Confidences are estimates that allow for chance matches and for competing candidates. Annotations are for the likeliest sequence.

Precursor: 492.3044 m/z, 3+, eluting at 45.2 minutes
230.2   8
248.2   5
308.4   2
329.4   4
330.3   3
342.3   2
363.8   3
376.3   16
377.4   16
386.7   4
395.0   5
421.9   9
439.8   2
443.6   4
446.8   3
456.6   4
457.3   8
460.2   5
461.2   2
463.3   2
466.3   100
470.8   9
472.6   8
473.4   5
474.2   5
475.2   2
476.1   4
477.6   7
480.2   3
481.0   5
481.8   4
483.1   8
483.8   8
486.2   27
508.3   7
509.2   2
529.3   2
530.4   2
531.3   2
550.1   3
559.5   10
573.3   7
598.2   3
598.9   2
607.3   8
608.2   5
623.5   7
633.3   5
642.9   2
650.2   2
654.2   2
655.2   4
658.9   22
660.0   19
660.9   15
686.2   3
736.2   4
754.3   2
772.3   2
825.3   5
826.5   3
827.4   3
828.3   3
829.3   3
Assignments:
ion	m/z
y(1)	376.3
b(5)++	421.9
b(2)	460.2
b(3)	573.3
y(3)	633.3
b(4)	686.2
Call: [TMT6plex]-TELIRQEK[TMT6plex]
P(correct): 98%
Modified residues: a TMT 6/10/11-plex tag on the N-terminus and a TMT 6/10/11-plex tag on K8
Elemental formula: C59[13C]8H117N15[15N]2O19
Calculated mass: 1473.8921 Da
Mass error: -0.5 ppm
Matched intensity: 10%
Bonds covered: 5 of 7
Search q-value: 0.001
From protein: Spectrin beta chain (Sptbn2, Q68FG2)
Protein's organism: Mus musculus
Neutral mass: 1473.891 Da
Residues the ladder does not order: T1-E2, Q6-E7

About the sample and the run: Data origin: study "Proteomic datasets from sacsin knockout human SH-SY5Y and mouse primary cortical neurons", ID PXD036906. The specimen is from Mus musculus. Digestion of the proteins employed trypsin. Fragmentation was done with CID. Fragment m/z values are accurate only to about 0.5.